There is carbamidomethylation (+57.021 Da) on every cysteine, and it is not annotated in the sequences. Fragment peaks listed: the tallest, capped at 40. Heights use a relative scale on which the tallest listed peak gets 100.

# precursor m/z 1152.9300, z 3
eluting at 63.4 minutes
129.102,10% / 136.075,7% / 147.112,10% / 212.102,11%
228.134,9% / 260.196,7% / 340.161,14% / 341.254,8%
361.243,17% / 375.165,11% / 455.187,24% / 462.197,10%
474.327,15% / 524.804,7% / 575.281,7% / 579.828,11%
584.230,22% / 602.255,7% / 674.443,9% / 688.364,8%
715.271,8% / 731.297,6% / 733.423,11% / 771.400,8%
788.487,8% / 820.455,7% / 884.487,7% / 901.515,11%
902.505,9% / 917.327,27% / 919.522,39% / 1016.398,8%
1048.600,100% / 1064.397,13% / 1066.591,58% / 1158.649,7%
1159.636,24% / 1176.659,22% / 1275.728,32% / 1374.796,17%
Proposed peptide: KLVQTYSVFPNQDEMSDVVVQPYNSLLTLK isolated at M+1
Posterior probability: 90%
Modifications: none
Calculated monoisotopic mass: 3454.7694 Da
Protein match: Tubulin gamma-1 chain (TUBG1, P23258)
Residues: 164-193
Protein's organism: Homo sapiens
Observed mass: 3455.768 Da (M+1 peak)
Order not fixed by the main ion series: K1-V3, Q4-Y6, P10-V18, P22-Y23, S25-L26
Interpreted peaks:
129.102,10% <y1-H2O> / 136.075,7% <imm(Y)> / 147.112,10% <y1> / 212.102,11% <int(PN)>
228.134,9% <int(VQ)> / 260.196,7% <y2> / 340.161,14% <int(PNQ)> / 341.254,8% <b3>
361.243,17% <y3> / 375.165,11% <int(PYN)> / 455.187,24% <int(PNQD)> / 462.197,10% <int(PYNS)>
474.327,15% <y4> / 524.804,7% <y9^2+> / 575.281,7% <int(PYNSL)> / 579.828,11% <y10-H2O^2+>
584.230,22% <int(PNQDE)> / 602.255,7% <none> / 674.443,9% <y6> / 688.364,8% <int(PYNSLL)>
715.271,8% <int(PNQDEM)> / 731.297,6% <none> / 733.423,11% <b6> / 771.400,8% <none>
788.487,8% <y7> / 820.455,7% <b7> / 884.487,7% <none> / 901.515,11% <b8-H2O>
902.505,9% <b8-NH3> / 917.327,27% <none> / 919.522,39% <b8> / 1016.398,8% <none>
1048.600,100% <y9> / 1064.397,13% <none> / 1066.591,58% <b9> / 1158.649,7% <y10-H2O>
1159.636,24% <y10-NH3> / 1176.659,22% <y10> / 1275.728,32% <y11> / 1374.796,17% <y12>

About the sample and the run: Derived from Homo sapiens. Experimental condition: strain: HEK293; material: cells; extract: total proteome; method: SILAC labelling; fraction: 01. Proteolysis was carried out with trypsin. Fragmentation type: HCD.